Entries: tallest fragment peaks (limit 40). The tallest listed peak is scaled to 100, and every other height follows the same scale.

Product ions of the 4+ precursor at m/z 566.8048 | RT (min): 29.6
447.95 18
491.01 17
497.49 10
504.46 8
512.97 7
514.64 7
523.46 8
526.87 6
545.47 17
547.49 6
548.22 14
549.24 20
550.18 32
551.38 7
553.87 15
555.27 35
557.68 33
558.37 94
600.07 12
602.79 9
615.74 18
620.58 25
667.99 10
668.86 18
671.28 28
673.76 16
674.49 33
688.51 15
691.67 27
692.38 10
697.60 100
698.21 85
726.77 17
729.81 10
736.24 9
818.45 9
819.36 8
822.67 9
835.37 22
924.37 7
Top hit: SSAGRPPAAETTSTKPEVPKPR (99%)
Modified residues: none
Formula: C96H162N30O33
Theoretical neutral mass: 2263.1921 Da
Backbone bonds with an ion: 5 of 21
Source protein: ATP-dependent RNA helicase, putative (Tb04.1D20.850, Q57XZ3)
Location: 85-106
Residues the ladder does not order: S1-E10, T12-K15, P16-E17, P19-R22
Assignments: 497.49 (y4+), 504.46 (b11-H2O++), 620.58 (y11++), 671.28 (y12++), 697.60 (y20+++ or b21+++), 822.67 (y7+), 835.37 (b17++), 924.37 (b10+)

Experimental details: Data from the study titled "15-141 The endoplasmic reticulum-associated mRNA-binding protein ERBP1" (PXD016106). Species of origin: Trypanosoma brucei. Protease used: trypsin. Instrument: LTQ Orbitrap, CID. Fragments were measured at unit resolution, so match them within 0.5 m/z.